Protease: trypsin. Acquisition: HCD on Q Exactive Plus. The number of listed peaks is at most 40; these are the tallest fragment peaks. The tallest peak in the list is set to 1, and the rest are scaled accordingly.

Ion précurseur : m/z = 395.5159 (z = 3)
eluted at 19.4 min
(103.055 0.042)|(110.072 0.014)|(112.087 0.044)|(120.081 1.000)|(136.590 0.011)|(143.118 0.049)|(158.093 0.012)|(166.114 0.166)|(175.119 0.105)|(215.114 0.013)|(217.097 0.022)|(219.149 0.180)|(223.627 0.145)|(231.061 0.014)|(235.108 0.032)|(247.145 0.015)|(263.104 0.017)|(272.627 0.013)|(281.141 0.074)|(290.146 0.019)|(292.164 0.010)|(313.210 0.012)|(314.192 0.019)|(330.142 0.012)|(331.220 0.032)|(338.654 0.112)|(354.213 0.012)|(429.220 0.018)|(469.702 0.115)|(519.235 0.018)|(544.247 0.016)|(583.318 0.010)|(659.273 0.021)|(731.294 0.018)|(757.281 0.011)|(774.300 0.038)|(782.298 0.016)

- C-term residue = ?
  Arginine, R.

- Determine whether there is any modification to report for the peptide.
  No, none.

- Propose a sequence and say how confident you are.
  #1 FVFDDDDRR	99%

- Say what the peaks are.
  112.087 immonium R-NH3, 120.081 immonium F, 158.093 y1-NH3+, 166.114 y2++, 175.119 y1+, 215.114 y3-NH3++, 219.149 a2+, 223.627 y3++, 231.061 internal DD, 235.108 internal FD-CO, 247.145 b2+, 263.104 internal FD, 272.627 y4-NH3++, 281.141 y4++, 313.210 y2-H2O+, 314.192 y2-NH3+, 330.142 y5-NH3++, 331.220 y2+, 338.654 y5++, 429.220 y3-NH3+, 469.702 y7++, 519.235 y8++, 544.247 y4-NH3+, 659.273 y5-NH3+, 774.300 y6-NH3+

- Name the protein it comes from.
  Glucose-1-phosphate adenylyltransferase (glgC, A0A177LTS3, Methylomonas methanica), residues 314 to 322; number of other genes with the same peptide: 1.

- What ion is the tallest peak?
  For m/z 120.081, the assignment is immonium F: the immonium ion of phenylalanine.

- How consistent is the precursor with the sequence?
  The mass error is +0.1 ppm, as the calculated m/z is 395.5159.